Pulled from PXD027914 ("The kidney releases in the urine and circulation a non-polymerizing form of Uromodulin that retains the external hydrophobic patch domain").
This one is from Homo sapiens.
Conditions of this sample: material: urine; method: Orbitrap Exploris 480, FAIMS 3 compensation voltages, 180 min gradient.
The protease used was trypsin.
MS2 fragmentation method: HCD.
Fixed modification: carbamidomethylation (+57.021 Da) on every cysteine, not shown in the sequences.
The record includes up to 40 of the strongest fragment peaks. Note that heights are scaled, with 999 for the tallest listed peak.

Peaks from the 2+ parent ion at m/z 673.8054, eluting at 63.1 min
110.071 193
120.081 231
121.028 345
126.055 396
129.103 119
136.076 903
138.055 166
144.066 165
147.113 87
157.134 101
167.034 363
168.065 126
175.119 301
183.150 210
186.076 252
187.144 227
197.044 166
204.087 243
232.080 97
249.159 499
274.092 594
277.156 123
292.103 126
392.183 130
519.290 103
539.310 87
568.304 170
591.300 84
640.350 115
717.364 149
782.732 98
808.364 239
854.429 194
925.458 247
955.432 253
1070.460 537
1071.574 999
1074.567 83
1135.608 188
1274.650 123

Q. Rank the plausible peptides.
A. YIDFCESGLSR
Probability correct: 0.99

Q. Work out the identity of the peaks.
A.
ion	m/z
y1 +R	175.119
y5	519.290
y7 +CE	808.364
y8 +F	955.432
y9 +D	1070.460
b2 +YI	277.156
b3 +D	392.183
a2	249.159
F immonium	120.081
Y immonium	136.076

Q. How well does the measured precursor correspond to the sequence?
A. The mass error is -0.7 ppm, as the calculated m/z is 673.8059.

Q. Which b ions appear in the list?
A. b2 and b3.

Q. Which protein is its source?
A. Corticotropin-releasing factor-binding protein (CRHBP, P24387), residues 137 to 147.